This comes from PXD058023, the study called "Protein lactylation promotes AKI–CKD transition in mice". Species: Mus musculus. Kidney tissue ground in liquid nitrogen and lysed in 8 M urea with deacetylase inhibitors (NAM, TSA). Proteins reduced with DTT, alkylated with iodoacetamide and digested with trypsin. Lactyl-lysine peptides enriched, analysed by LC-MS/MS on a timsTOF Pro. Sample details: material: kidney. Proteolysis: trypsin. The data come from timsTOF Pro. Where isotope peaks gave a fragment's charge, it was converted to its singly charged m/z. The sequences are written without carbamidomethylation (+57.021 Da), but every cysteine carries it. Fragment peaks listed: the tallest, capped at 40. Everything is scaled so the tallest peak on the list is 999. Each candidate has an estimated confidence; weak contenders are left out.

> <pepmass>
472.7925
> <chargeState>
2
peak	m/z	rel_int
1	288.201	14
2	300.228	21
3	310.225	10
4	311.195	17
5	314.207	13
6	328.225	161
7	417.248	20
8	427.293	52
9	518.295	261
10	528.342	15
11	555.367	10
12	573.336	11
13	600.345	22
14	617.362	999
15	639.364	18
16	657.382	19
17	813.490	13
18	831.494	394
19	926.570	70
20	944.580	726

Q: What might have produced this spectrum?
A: LK(+86.04)VTELR (0.85)

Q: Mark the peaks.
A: y5 (617.362); parent (944.580); y6 (831.494); y4 (518.295); b2 (328.225); b3 (427.293); y5-NH3 (600.345); a2 (300.228); y3 (417.248); b5 (657.382); b5-H2O (639.364); b2-NH3 (311.195); b4 (528.342); y2 (288.201); y6-H2O (813.490); internal K(+86.04)V (314.207)

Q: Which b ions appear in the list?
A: b2, b3, b4 and b5.

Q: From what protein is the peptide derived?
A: Heterogeneous nuclear ribonucleoprotein U-like protein 2 (Hnrnpul2, Q00PI9), residues 6 to 12; number of other genes with the same peptide: 2.

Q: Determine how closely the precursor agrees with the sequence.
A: The calculated value is m/z 472.7924, and the resulting error is +0.2 ppm.

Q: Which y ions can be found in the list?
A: y2, y3, y4, y5 and y6.